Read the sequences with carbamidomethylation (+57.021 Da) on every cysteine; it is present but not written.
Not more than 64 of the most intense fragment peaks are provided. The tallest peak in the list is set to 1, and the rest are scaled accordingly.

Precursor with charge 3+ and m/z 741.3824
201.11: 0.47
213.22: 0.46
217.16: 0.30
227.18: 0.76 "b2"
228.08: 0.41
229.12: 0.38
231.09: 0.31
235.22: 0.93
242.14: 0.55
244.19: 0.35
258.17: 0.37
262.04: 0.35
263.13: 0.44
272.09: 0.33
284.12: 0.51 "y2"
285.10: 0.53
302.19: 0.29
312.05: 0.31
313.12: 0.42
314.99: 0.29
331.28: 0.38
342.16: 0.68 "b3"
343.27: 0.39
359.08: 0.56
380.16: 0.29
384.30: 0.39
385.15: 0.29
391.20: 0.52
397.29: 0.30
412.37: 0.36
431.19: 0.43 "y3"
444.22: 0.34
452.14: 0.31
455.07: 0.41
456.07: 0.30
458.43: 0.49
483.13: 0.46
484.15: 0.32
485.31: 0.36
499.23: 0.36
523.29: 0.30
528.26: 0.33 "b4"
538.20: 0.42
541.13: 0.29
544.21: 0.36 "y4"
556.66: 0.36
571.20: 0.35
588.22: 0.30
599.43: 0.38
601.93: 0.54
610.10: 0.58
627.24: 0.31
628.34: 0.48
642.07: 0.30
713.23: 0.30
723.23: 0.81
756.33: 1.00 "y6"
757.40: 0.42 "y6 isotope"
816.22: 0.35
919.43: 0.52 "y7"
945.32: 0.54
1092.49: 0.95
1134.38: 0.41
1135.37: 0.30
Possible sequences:
#1 LLDWGVTGVFTNYPDLFHK (confidence 0.99)
Modifications: none; Precursor error: +2.1 ppm; Bond coverage: 8 of 18; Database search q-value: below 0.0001; Source protein: Glycerophosphodiester phosphodiesterase (glpQ, P37965); Location: 270-288; Protein's organism: Bacillus subtilis; Observed mass: 2221.125 Da

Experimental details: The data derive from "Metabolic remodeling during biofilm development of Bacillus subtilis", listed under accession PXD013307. The origin of the sample is Bacillus subtilis subsp. subtilis NCIB 3610 = ATCC 6051 = DSM 10. Protein digestion was performed with trypsin. The data were collected using HCD fragmentation. Low-resolution MS/MS; allow 0.5 m/z on fragment masses.